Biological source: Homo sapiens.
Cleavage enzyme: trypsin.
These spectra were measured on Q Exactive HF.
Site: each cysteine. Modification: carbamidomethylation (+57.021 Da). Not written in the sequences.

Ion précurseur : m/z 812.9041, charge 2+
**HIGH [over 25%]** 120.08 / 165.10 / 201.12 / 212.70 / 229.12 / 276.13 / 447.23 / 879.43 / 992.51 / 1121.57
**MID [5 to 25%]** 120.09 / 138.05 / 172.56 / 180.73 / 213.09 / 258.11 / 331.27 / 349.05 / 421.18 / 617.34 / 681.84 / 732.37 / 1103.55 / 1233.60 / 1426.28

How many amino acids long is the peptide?
The peptide has 12 residues.

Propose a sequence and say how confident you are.
1) DIFQEIFDK(ac)HYK [99%]

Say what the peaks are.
{"imm. F": 120.08, "a2": 201.12, "b2": 229.12, "int(QE)": 258.11, "int(FQ)": 276.13, "y3": 447.23, "y4": 617.34, "y5": 732.37, "y6": 879.43, "y7": 992.51, "y8-H2O": 1103.55, "y8": 1121.57}

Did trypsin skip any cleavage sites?
Zero.

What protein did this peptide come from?
Isocitrate dehydrogenase [NADP], mitochondrial (IDH2, P48735), residues 264 to 275.

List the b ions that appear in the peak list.
b2.

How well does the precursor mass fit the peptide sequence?
The m/z should be 812.9039 in theory, so the error is +0.2 ppm.